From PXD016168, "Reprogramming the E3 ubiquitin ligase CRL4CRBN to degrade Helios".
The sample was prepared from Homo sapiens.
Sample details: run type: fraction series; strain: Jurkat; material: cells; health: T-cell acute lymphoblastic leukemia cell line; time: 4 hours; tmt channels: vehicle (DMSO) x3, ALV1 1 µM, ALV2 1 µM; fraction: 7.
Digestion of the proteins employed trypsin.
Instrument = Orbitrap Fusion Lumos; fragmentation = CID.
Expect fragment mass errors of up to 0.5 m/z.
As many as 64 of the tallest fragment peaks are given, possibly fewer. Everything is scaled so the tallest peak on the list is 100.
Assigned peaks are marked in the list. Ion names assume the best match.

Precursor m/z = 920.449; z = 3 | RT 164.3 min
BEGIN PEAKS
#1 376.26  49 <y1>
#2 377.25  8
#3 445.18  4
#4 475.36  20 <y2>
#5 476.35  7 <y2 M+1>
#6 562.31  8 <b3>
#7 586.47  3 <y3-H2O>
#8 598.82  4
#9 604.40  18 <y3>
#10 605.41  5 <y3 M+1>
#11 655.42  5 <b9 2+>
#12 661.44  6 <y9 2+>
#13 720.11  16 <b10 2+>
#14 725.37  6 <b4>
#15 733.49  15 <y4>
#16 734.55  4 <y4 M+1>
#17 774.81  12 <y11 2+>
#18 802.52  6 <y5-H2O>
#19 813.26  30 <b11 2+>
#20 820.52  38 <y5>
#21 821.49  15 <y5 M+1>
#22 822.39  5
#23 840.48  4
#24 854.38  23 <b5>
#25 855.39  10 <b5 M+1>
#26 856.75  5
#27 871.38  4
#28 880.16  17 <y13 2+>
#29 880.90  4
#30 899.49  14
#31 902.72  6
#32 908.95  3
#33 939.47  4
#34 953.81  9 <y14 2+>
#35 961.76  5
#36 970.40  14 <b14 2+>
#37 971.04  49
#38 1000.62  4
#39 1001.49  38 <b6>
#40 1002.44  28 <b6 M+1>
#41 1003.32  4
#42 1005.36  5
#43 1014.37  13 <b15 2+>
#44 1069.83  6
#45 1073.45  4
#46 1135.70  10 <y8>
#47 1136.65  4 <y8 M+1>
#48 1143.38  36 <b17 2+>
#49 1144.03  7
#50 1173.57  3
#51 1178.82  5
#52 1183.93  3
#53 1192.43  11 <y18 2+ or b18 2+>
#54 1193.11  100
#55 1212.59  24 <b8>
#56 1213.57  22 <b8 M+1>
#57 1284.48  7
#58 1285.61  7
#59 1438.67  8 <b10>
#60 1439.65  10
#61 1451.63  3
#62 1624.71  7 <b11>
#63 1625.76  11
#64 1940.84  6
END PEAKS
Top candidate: (tmt)-M(ox)GQYEFPNPEWSEVSEEVK(tmt) (prob. 99%)
PTMs: a TMT 6/10/11-plex tag on the N-terminus, oxidation on M1 and a TMT 6/10/11-plex tag on K19 | Elemental formula: C118[13C]8H185N25[15N]2O40S | Monoisotopic mass: 2758.3202 Da | Protein match: MAP kinase-activated protein kinase 2 (MAPKAPK2, P49137) | Position in protein: 281-299 | Protein's organism: Homo sapiens | Order not fixed by the main ion series: M1-Q3, P7-N8, S12-V14